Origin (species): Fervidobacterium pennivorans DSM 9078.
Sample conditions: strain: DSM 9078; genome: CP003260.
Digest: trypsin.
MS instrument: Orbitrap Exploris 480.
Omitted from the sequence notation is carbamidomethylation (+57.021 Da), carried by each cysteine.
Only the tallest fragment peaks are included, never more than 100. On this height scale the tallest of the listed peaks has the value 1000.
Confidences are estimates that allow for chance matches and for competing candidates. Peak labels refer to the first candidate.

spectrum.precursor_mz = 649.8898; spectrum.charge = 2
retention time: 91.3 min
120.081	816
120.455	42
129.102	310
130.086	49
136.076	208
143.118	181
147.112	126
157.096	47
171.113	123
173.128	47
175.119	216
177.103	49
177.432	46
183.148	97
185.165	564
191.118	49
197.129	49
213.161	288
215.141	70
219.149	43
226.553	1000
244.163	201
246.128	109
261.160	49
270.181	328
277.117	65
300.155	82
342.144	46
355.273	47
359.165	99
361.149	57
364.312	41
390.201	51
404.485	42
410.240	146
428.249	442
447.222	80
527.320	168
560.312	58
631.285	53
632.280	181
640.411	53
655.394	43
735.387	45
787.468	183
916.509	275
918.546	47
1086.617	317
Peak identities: 147.11 y1, 244.16 y2, 428.25 y4, 527.32 y5, 640.41 y6, 787.47 y7, 916.51 y8, 1086.62 y10, 213.16 b2, 270.18 b3, 129.10 y1-H2O, 130.09 y1-NH3, 410.24 y4-H2O, 185.17 a2, 143.12 internal LG-CO, 171.11 internal LG, 197.13 internal VP, 261.16 internal FI, 277.12 internal EF, 300.16 internal GIE, 390.20 internal IEF, 447.22 internal GIEF, 120.08 immonium F
Leading candidate: VLGIEFIVPSPK
Confidence: confident
Modifications: none | Theoretical neutral mass: 1297.7646 Da | Error: +0.4 ppm | Intensity explained: 64% | Backbone bonds with an ion: 9 of 11 | Protein match: UvrABC system protein C (uvrC, H9UB51) | Neutral mass: 1297.765 Da | Order not shown by the fragments: V1-L2, P9-S10